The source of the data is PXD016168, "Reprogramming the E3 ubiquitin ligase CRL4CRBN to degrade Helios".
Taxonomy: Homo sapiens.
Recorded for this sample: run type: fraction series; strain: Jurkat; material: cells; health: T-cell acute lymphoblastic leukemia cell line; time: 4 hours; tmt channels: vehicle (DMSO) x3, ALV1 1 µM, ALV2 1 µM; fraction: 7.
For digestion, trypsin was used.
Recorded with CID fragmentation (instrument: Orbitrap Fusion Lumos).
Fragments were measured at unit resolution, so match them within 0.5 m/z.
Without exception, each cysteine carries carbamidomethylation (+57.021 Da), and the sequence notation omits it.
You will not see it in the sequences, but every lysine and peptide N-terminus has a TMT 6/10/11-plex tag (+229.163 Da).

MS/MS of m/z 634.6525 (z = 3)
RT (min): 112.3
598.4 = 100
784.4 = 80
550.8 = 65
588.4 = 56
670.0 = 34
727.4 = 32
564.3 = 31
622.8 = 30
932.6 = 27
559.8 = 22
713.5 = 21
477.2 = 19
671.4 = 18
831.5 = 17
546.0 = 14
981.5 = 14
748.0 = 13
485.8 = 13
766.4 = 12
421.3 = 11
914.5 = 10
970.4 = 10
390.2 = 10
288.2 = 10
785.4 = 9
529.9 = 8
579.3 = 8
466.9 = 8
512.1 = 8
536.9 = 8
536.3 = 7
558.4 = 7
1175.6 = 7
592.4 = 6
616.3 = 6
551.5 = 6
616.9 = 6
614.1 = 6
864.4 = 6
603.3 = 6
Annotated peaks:
y3: 390.2
b6++: 466.9
y4: 477.2
y8++: 485.8
y9++: 536.3
b7-H2O++: 550.8
b3: 558.4
b7++: 559.8
y5: 564.3
b8-H2O++: 579.3
b8++: 588.4
y10++: 616.3
b9++: 670.0
b4: 671.4
b10++: 713.5
y6: 727.4
b11-H2O++: 748.0
y7-H2O: 766.4
y7: 784.4
y7 iso1: 785.4
b5: 831.5
b13++: 864.4
b6-H2O: 914.5
b6: 932.6
y8: 970.4
b8: 1175.6
Best hit: QSLLCTWGYSSNTR - 99%
Modified residues: only the fixed ones
Chemical formula: C79[13C]4H129N22[15N]O26S
Calculated mass: 1900.9304 Da
Mass error: +2.7 ppm
Cleavages seen: 10 of 13
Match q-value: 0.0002
Source protein: F-box only protein 7 (FBXO7, Q9Y3I1)
Position in protein: 32-45
Organism: Homo sapiens
Observed mass: 1900.936 Da
Residues whose order the peaks leave open: Q1-L3, N12-T13